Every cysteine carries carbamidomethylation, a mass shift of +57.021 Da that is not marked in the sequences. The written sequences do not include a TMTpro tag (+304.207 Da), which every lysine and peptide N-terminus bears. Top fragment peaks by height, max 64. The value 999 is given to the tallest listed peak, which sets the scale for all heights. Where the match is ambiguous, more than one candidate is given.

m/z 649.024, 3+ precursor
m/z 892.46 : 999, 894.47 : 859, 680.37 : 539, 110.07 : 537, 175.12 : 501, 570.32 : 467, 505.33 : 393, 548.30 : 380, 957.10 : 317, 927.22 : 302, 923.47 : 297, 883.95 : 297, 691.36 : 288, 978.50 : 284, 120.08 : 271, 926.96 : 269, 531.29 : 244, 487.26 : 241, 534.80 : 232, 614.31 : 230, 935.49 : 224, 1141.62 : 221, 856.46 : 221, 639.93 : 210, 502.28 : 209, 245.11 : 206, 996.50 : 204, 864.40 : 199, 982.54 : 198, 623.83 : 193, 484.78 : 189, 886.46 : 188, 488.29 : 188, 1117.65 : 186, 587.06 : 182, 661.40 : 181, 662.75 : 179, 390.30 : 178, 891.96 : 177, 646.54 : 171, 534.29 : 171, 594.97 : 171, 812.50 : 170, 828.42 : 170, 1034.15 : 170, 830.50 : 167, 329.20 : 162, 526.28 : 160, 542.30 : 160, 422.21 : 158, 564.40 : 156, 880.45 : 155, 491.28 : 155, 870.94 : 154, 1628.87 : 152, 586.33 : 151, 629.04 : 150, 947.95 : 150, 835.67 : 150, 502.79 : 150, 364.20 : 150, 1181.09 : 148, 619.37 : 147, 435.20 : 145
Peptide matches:
1) LQMEAPHIIVGTPGR plus a sodium ion in place of a proton (+21.982 Da), site not determined (90%)
Protein match: Eukaryotic initiation factor 4A-I (EIF4A1, P60842)
Neutral mass: 1944.050 Da
Fragment ions: {"110.07": "immonium H", "175.12": "y1", "329.20": "y3", "390.30": "a1", "487.26": "y5", "586.33": "y6", "623.83": "b8++", "680.37": "b9++", "691.36": "y13-H2O++", "812.50": "y8", "828.42": "b4", "978.50": "b6-H2O", "996.50": "b6", "1117.65": "y11"}

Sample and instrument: The specimen is from Homo sapiens. Post-mortem spinal cord tissue from C9orf72 ALS patients treated with the antisense oligonucleotide BIIB078, untreated C9orf72 ALS cases and controls was profiled by global proteomics to assess target engagement and proteome changes. Samples were TMT-multiplexed in two batches, each fractionated offline by high-pH reversed-phase chromatography. Urea lysis, LysC/trypsin digestion, HLB desalting, TMT labelling with a pooled internal standard per batch, high-pH reversed-phase offline fractionation, nano C18 180-min gradient, data-dependent HCD MS/MS on Orbitrap Astral. Experimental condition: run type: fraction series; material: spinal cord tissue; extract: high-pH reversed-phase peptide fraction; fraction: 06. Protein digestion was performed with trypsin. Peptides were fragmented with HCD and the spectra were recorded on Orbitrap Astral.